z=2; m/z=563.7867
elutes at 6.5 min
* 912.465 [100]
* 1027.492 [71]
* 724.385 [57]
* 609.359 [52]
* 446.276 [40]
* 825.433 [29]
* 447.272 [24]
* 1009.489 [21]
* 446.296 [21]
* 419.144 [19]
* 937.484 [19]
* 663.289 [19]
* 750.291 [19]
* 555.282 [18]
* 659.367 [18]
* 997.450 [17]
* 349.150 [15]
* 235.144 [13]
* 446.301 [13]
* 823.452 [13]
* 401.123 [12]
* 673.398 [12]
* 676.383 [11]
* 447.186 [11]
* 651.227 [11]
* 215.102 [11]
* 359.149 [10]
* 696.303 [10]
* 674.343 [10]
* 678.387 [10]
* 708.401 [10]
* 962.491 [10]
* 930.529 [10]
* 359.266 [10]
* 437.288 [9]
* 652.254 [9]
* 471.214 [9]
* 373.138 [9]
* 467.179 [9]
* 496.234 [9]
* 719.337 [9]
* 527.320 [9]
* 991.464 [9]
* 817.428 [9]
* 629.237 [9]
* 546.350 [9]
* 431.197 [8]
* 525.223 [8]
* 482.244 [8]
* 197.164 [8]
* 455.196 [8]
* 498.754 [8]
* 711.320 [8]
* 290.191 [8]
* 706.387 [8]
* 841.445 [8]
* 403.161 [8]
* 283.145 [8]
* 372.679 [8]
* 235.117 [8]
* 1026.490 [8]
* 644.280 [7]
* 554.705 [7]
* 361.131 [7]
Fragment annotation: 215.102 = b2; 359.266 = y3; 446.296 = y4; 467.179 = int STDY; 609.359 = y5; 724.385 = y6; 750.291 = b7-H2O; 825.433 = y7; 912.465 = y8; 1009.489 = y9-H2O; 1027.492 = y9
Call: VDSTDYSVLK [very high, 99%]
Mods: none; Precursor error: +3.1 ppm; Intensity explained: 40%; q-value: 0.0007

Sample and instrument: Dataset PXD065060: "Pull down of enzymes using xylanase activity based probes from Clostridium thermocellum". The sample was prepared from Acetivibrio thermocellus DSM 2360. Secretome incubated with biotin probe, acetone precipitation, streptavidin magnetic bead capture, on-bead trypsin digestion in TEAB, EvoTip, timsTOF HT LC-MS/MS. Experimental condition: strain: DSM 2360; material: secretome; medium: MTC medium with cellobiose. enzyme=trypsin. The mass spectrometer was timsTOF HT.